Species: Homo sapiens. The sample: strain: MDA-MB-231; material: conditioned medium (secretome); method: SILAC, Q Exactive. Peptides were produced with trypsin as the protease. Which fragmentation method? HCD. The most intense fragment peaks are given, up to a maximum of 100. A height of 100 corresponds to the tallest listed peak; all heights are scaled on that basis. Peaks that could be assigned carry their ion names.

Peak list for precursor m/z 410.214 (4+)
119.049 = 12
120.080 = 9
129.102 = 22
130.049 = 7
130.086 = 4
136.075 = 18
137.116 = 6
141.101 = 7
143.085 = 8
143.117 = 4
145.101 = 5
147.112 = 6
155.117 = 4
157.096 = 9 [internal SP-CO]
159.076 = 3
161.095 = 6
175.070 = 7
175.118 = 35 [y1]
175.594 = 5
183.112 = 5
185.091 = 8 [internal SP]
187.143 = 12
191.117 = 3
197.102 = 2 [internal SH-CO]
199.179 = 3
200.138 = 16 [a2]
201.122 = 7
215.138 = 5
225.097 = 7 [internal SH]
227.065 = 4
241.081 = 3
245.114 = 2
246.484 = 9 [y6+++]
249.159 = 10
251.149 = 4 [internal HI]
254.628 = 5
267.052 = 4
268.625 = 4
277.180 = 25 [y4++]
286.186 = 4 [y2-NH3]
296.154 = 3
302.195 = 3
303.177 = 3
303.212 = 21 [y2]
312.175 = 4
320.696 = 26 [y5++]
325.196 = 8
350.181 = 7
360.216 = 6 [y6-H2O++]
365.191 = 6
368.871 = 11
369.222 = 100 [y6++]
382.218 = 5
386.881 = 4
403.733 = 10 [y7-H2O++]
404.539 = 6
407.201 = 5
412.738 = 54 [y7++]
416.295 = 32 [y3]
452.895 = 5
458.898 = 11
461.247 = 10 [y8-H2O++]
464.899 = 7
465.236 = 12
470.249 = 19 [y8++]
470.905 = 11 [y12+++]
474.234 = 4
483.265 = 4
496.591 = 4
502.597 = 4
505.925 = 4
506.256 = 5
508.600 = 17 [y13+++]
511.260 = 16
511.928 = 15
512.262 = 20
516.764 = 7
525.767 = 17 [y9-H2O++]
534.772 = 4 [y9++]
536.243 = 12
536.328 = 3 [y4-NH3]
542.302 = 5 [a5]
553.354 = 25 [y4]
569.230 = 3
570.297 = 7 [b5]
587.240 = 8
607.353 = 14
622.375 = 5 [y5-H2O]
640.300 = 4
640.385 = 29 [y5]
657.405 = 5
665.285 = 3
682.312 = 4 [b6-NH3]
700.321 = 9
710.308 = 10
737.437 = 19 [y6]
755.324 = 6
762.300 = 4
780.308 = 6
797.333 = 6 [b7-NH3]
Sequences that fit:
1. NLRGEEDSPSHIKR [99%]
Elemental formula: C67H112N24O24
Calculated mass: 1636.8281 Da
Explained intensity: 54%
Cleavages seen: 11 of 13
Protein: Stanniocalcin-1 (STC1, P52823)
Organism: Homo sapiens
Measured neutral mass: 1636.827 Da